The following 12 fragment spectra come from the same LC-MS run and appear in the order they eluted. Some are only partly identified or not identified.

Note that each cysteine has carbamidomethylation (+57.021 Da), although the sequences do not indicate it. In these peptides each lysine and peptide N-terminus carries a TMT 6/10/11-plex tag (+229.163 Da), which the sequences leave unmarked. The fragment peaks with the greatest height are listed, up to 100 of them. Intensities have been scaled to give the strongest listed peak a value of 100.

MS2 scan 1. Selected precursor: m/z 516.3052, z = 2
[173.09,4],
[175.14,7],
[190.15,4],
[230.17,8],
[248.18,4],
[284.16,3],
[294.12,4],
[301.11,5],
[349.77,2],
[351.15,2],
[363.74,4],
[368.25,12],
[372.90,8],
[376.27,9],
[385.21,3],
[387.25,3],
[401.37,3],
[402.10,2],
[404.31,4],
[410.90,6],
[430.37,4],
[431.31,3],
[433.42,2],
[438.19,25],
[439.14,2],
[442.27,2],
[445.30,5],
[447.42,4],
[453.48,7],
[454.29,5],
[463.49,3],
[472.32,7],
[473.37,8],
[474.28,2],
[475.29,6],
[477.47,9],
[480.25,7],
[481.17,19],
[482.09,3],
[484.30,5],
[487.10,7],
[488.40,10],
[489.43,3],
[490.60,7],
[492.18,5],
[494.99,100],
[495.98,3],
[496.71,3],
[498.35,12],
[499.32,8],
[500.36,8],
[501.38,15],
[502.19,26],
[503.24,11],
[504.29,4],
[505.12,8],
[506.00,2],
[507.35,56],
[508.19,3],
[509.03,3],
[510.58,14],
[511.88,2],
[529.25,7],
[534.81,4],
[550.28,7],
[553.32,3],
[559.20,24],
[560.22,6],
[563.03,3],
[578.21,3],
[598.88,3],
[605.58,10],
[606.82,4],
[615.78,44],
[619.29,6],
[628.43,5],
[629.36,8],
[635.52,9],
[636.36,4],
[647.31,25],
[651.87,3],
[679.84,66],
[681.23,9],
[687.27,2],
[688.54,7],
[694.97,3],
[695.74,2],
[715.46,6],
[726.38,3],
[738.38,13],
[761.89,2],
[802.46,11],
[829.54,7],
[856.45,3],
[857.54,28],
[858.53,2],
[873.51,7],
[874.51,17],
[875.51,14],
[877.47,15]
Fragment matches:
175.14  y1 +R
385.21  y3 +PL
472.32  y4 +S
529.25  y5 +G
628.43  y6 +V
715.46  y7 +S
404.31  b2 +SS
647.31  b5 +VGS
857.54  b7 +PL
368.25  y3-NH3
629.36  b5-H2O
726.38  b6-H2O
376.27  a2
475.29  a3
507.35  p-H2O²⁺
858.53  b7 isotope
First choice: SSVGSPLR (confidence 0.85); else none of these (confidence 0.15)
Mods: only the fixed ones; Precursor error: -1.5 ppm; Bond coverage: 6 of 7

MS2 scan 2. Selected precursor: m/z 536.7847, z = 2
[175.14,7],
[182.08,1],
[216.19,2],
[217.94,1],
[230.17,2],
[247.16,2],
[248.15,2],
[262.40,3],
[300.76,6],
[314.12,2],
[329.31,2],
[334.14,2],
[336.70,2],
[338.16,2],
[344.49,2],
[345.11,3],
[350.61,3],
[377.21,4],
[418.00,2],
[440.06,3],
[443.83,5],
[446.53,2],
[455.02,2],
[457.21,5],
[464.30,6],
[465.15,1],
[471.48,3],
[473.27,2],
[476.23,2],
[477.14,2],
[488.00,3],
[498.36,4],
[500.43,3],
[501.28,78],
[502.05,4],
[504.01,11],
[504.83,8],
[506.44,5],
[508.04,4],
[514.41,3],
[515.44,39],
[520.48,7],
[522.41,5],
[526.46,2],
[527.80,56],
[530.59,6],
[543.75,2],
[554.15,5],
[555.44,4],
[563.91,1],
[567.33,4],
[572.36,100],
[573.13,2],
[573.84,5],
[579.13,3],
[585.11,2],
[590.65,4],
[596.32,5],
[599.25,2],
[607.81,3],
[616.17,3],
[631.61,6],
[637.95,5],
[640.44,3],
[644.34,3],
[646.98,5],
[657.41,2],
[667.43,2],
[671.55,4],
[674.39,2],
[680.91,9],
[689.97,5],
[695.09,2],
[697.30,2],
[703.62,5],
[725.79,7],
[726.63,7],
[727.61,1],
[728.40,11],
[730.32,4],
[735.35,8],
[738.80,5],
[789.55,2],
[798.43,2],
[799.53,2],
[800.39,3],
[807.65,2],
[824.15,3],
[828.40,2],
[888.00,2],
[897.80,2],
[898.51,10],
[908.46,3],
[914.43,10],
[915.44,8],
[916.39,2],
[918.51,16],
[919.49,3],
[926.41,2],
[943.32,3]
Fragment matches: none made
First choice: unassigned

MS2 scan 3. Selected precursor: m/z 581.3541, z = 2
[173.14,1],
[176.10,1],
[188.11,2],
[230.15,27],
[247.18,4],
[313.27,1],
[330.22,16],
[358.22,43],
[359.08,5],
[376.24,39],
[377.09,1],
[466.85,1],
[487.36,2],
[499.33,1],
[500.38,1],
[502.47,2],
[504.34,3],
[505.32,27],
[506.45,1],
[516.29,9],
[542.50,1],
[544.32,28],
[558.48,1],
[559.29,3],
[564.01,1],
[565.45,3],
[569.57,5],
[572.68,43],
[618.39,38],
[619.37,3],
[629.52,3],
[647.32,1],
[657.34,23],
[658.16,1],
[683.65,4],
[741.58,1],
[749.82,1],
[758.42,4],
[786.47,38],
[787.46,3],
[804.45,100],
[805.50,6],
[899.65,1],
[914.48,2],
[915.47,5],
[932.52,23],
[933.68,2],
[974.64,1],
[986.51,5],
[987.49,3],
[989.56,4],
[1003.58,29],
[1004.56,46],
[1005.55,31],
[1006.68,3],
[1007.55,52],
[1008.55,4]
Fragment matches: none made
First choice: unknown

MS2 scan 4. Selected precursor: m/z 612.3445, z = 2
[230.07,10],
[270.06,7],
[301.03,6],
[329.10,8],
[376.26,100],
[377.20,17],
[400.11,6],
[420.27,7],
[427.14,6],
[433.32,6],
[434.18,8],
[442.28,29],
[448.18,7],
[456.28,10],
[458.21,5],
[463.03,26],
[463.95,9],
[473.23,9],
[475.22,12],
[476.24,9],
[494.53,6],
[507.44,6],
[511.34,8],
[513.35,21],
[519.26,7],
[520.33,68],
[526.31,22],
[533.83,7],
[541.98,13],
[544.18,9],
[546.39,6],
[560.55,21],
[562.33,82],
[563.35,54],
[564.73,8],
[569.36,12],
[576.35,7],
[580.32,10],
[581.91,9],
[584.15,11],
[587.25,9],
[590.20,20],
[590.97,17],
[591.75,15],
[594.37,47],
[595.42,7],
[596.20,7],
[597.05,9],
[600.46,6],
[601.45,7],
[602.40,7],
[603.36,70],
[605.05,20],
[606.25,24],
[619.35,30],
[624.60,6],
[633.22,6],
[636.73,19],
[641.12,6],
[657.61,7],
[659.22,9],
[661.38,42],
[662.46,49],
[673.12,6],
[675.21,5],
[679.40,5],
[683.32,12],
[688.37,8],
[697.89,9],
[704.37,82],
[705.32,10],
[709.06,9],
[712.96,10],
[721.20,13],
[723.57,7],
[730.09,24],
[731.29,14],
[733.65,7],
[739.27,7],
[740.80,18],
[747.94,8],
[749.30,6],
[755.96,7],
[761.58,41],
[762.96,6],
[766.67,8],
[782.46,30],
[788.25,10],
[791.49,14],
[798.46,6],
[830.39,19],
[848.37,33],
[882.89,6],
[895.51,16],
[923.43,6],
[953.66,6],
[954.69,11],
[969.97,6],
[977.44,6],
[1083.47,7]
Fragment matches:
376.26  y1 +K
520.33  y3 +GS
377.20  b1 +M[Oxidation]
448.18  b2 +A
519.26  b3 +A
590.20  b4 +A
704.37  b5 +N
848.37  b7 +GS
688.37  y5-NH3
830.39  b7-H2O
420.27  a2
603.36  p-H2O²⁺
First choice: M[Oxidation]AAANGSK (confidence 0.85); else none of these (confidence 0.15)
Mods: oxidation on M1; Precursor error: -0.1 ppm; Bond coverage: 6 of 7

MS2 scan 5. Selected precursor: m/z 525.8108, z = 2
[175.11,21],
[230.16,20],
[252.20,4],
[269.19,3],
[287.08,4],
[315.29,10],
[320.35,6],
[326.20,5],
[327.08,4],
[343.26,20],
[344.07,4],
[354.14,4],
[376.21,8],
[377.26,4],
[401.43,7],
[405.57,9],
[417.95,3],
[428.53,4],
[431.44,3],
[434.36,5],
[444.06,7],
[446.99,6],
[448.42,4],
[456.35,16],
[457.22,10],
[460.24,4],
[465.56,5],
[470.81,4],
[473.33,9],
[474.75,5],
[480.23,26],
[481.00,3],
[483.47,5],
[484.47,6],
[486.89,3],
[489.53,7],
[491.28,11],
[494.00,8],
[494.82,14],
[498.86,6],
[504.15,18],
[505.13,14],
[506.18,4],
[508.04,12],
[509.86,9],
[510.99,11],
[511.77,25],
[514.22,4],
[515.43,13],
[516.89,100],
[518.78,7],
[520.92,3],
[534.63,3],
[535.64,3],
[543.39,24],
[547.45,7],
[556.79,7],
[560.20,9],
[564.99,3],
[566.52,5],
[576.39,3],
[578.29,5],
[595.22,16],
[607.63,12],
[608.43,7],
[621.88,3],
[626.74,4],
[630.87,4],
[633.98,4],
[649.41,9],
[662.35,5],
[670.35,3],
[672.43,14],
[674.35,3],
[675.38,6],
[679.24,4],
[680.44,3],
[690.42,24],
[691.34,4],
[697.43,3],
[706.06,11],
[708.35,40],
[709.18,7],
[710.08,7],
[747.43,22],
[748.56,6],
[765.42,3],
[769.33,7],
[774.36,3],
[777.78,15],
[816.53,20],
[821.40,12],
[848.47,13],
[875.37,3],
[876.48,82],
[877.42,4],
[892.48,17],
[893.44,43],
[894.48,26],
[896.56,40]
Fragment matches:
175.11  y1 +R
595.22  y5
708.35  y6 +L
343.26  b1 +L
456.35  b2 +L
543.39  b3 +S
690.42  b4 +F
747.43  b5 +G
876.48  b6 +E
287.08  y2-NH3
578.29  y5-NH3
672.43  b4-H2O
315.29  a1
515.43  a3
848.47  a6
516.89  p-H2O²⁺
709.18  y6 isotope
748.56  b5 isotope
877.42  b6 isotope
First choice: LLSFGER (confidence 0.85); else none of these (confidence 0.15)
Mods: only the fixed ones; Precursor error: -0.2 ppm; Bond coverage: 6 of 6

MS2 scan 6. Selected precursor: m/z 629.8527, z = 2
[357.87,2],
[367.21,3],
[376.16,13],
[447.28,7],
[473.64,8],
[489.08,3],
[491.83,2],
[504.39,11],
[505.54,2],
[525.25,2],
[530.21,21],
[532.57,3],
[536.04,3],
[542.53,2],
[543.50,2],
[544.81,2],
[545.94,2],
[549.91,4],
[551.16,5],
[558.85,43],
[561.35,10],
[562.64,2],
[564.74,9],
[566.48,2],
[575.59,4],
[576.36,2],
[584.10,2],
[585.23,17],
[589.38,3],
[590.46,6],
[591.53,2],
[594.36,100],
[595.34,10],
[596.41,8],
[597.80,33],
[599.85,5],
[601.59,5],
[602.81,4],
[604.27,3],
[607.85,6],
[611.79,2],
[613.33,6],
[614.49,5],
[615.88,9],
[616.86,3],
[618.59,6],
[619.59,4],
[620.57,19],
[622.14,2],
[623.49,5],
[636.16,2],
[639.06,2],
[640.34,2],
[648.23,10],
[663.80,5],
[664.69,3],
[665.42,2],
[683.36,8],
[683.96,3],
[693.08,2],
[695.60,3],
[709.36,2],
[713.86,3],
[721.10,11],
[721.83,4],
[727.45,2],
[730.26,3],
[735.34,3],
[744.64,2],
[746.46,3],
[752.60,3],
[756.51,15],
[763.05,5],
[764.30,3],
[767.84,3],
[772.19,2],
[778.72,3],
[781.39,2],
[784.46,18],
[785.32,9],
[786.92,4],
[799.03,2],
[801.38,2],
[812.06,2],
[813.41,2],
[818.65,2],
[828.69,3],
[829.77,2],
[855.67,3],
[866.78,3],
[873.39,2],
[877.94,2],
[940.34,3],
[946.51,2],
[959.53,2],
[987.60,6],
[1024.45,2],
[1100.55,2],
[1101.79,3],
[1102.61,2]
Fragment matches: none made
First choice: no confident match

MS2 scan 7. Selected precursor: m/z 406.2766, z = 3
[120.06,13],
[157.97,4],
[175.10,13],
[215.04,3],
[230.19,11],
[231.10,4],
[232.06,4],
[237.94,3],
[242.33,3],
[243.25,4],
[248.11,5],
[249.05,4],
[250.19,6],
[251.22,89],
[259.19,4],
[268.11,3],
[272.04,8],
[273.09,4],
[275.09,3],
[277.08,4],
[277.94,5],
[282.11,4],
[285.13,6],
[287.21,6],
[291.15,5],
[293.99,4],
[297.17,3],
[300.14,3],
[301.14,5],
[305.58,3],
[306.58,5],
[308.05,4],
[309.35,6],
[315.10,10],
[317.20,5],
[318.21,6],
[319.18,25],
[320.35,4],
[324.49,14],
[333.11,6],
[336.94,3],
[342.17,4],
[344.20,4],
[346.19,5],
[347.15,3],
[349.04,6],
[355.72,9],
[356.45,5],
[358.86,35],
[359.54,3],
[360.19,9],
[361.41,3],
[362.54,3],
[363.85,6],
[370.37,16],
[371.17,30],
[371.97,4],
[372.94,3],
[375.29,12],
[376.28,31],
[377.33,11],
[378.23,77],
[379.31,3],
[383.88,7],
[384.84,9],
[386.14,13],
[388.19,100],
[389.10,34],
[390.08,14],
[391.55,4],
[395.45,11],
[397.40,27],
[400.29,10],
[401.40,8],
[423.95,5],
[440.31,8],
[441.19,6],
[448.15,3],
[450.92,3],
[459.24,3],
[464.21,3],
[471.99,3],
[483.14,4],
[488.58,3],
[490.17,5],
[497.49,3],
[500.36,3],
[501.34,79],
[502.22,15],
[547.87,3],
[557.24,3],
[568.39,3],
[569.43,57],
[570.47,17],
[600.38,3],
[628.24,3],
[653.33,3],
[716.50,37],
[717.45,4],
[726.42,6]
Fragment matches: none made
First choice: not identified

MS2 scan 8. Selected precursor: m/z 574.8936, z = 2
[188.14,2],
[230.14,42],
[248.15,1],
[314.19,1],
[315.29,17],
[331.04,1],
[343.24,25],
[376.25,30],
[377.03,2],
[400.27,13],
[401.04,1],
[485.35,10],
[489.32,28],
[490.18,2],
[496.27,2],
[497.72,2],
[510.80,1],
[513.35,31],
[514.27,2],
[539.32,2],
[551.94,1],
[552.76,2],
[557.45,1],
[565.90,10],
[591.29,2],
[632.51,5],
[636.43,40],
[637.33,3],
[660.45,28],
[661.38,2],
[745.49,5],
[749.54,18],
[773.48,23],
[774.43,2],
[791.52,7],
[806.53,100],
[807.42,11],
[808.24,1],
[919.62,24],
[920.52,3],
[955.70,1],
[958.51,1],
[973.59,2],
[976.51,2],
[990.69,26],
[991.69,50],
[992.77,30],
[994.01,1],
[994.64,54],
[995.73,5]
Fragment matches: none made
First choice: unassigned

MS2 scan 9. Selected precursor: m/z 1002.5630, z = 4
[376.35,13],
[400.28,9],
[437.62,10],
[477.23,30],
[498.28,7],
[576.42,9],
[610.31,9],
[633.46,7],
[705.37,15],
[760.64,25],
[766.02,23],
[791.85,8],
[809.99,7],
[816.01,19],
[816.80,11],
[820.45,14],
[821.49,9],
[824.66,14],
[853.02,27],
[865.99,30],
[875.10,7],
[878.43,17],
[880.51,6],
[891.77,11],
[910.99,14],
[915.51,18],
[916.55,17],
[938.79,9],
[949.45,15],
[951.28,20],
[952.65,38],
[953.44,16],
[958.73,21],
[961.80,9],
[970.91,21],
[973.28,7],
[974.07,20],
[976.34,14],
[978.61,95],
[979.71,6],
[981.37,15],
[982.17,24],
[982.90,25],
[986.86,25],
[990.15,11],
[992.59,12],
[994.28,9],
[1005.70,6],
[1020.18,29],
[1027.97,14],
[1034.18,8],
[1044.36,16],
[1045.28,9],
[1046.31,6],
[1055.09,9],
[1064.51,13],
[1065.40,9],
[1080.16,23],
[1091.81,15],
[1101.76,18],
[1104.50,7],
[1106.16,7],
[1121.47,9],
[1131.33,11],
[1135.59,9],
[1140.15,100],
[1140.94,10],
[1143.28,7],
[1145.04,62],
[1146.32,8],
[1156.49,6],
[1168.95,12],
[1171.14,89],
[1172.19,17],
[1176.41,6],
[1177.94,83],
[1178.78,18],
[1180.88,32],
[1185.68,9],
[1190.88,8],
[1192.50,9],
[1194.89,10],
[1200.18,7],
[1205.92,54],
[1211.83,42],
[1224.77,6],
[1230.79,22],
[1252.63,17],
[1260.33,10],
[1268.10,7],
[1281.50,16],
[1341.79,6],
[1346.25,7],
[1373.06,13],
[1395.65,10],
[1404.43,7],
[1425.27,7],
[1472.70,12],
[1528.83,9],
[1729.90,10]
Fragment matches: none made
First choice: no reliable match

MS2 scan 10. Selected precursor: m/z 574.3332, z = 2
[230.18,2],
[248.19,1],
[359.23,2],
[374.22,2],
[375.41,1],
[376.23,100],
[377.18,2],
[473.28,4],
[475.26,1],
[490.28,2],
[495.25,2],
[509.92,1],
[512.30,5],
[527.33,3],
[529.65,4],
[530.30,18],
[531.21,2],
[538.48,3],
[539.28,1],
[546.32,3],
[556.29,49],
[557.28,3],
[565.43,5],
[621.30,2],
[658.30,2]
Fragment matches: none made
First choice: no peptide assigned

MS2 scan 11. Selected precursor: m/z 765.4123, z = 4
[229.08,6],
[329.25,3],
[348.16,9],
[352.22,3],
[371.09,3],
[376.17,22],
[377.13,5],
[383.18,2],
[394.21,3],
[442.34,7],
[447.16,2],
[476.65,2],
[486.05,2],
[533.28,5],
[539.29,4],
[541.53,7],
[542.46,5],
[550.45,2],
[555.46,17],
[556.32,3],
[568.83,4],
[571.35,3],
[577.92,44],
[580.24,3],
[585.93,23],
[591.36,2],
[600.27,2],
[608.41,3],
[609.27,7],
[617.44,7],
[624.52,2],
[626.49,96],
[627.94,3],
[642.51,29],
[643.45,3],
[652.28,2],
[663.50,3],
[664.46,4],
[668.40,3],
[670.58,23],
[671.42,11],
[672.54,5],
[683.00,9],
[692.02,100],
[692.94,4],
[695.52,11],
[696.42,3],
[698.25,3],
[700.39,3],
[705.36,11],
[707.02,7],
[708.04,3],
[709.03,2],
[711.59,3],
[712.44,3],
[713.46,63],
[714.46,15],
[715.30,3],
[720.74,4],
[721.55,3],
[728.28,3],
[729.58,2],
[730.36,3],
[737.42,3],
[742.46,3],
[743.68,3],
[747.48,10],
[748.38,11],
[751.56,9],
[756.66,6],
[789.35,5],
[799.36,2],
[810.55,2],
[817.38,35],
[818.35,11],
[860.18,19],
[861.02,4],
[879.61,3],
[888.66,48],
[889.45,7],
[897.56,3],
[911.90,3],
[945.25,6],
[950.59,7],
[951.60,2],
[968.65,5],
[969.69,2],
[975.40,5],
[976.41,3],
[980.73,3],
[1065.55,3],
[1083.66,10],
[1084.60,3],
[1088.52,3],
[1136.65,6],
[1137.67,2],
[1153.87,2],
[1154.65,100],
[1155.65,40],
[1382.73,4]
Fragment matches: none made
First choice: no reliable match

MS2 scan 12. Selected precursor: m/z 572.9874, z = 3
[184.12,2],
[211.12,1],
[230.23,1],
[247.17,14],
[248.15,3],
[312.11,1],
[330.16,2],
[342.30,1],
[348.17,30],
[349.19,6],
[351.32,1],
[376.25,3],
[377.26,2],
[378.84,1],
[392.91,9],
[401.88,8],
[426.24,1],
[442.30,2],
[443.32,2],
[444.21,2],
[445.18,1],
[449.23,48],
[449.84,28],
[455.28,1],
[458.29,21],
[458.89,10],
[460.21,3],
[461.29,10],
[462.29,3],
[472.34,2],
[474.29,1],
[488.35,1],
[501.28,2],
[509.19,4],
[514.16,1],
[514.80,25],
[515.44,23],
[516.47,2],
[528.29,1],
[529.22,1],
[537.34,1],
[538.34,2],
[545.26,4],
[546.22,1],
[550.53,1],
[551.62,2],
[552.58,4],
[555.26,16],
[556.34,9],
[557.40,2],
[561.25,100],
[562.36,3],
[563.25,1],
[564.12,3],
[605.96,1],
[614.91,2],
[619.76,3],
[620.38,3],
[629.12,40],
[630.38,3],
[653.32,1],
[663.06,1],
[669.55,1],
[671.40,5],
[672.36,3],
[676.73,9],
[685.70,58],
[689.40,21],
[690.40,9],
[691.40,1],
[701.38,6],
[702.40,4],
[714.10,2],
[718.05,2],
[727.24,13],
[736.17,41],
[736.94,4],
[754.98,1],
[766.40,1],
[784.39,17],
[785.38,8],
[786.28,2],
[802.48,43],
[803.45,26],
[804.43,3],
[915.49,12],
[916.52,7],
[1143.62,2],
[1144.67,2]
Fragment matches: none made
First choice: unknown

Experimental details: The sample was taken from Homo sapiens. Experimental condition: fraction: 18. Proteins were subjected to digestion with trypsin. Instrument used: Orbitrap Fusion Lumos. Fragmentation used: CID. Expect fragment mass errors of up to 0.5 m/z.